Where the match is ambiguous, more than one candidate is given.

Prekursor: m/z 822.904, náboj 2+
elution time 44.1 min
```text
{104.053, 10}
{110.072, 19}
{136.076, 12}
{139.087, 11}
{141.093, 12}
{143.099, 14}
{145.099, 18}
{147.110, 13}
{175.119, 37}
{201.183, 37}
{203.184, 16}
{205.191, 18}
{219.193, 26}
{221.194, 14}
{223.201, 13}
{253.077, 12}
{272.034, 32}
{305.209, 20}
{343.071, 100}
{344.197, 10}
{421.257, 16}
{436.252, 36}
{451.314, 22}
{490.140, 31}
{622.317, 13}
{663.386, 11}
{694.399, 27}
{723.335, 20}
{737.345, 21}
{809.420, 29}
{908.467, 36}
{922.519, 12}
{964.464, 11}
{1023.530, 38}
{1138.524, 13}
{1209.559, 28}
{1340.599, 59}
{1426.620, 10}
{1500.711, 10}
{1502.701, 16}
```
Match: (+304.21)-MADDVQMEFVR
Posterior probability: 99%
Mods: an iTRAQ 8-plex tag on the N-terminus
Chemical formula: C63[13C]7H113N18[15N]O22S2
Monoisotopic mass: 1643.7954 Da
Backbone bonds with an ion: 7 of 10
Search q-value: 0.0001
Protein's organism: Penaeus vannamei
Precursor neutral mass: 1643.793 Da
Specificity: one end was not made by the enzyme
Annotation: 104.053 -> imm M, 175.119 -> y_1, 421.257 -> y_3, 436.252 -> b_1, 622.317 -> b_3, 737.345 -> b_4, 908.467 -> y_7, 964.464 -> b_6, 1138.524 -> y_9, 1209.559 -> y_10

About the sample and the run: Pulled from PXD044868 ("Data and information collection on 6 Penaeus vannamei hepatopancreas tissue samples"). Source species: Penaeus vannamei. Experimental condition: material: hepatopancreas; treatment: white spot syndrome virus infection; time: 12 h post infection. The peptides come from proteins digested with trypsin. Spectra were acquired on Q Exactive HF.